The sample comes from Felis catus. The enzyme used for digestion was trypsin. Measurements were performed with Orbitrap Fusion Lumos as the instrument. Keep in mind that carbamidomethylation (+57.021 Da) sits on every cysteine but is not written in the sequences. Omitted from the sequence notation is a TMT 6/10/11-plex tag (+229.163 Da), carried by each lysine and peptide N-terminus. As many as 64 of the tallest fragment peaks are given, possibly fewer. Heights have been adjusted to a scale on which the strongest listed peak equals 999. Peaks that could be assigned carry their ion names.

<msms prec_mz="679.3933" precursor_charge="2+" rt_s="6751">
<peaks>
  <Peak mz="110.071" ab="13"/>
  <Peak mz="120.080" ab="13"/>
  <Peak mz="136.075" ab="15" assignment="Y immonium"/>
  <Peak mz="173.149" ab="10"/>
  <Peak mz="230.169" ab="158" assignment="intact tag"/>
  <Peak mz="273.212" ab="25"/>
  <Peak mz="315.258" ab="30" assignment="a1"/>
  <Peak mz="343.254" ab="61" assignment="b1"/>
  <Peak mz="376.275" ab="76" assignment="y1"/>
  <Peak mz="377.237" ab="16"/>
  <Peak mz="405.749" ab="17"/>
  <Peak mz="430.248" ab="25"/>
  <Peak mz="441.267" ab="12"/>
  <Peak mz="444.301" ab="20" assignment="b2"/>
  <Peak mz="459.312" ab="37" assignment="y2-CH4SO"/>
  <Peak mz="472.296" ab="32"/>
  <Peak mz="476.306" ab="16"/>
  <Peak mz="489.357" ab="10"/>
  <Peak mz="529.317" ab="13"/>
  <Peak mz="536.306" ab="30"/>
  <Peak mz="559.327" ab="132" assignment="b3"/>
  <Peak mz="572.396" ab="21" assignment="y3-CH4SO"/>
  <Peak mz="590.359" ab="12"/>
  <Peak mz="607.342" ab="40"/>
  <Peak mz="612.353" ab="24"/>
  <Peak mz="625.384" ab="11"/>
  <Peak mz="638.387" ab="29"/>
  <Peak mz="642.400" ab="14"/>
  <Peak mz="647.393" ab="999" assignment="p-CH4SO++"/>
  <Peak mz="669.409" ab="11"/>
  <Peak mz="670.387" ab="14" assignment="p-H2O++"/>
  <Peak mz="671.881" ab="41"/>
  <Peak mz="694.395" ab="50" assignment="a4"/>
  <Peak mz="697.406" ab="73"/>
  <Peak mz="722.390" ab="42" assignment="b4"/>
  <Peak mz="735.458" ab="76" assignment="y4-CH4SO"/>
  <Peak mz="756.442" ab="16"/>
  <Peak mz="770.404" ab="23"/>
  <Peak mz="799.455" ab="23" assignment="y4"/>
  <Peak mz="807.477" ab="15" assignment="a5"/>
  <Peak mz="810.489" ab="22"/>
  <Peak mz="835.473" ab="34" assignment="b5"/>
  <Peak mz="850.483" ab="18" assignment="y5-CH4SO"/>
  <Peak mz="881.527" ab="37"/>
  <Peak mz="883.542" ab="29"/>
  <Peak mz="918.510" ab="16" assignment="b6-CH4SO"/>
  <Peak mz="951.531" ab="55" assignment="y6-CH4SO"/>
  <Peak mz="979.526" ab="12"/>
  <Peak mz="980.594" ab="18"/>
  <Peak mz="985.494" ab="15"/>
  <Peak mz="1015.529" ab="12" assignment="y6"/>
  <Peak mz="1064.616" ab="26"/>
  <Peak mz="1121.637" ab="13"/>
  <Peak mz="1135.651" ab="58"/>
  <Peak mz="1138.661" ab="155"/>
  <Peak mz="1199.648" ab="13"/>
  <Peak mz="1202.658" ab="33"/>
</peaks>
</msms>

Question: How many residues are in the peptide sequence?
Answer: 7 residues.

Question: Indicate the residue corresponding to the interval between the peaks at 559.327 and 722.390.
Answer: Spacing 163.063 -> tyrosine (Y), residue mass 163.063.

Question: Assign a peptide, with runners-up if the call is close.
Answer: LTDYLM[Oxidation]K, 0.99

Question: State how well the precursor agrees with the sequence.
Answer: From the calculated m/z, 679.3937, an error of -0.6 ppm follows.